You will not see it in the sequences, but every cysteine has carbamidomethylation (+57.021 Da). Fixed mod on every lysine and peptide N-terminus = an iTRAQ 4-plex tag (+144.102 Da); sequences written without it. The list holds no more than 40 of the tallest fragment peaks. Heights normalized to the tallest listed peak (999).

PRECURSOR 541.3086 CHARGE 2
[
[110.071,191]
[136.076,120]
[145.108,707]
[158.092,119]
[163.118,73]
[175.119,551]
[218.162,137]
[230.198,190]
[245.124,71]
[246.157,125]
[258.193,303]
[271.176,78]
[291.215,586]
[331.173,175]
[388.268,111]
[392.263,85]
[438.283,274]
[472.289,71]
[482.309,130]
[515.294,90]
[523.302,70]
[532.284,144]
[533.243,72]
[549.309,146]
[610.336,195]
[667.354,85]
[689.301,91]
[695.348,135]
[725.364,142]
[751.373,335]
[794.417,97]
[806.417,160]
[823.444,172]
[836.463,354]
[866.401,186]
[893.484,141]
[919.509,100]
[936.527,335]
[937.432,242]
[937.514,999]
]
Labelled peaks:
y(1) +R: 175.119
y(7): 836.463
b(1) +T: 246.157
b(4) +GTQ: 532.284
b(5) +Y: 695.348
b(6) +V: 794.417
y(1)-NH3: 158.092
y(2)-NH3: 271.176
a(1): 218.162
a(5): 667.354
immonium Y: 136.076
intact tag: 145.108
Match: TGTQYVLR, probability 99%
Modified residues: only the fixed ones | Elemental formula: C45[13C]3H80N13[15N]O14 | Theoretical neutral mass: 1080.6049 Da | Error: -2.1 ppm | Bond coverage: 5 of 7 | From protein: NK13 (Serpinb6b, O08804) | Position in protein: 84-91 | Measured neutral mass: 1080.603 Da | Order not fixed by the main ion series: G2-Q4

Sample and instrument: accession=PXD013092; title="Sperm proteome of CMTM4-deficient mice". This sample is of Mus musculus origin. The sample: material: sperm; itraq mix: Cmtm4 knockout and wild type. The peptides come from proteins digested with trypsin. MS instrument: Q Exactive.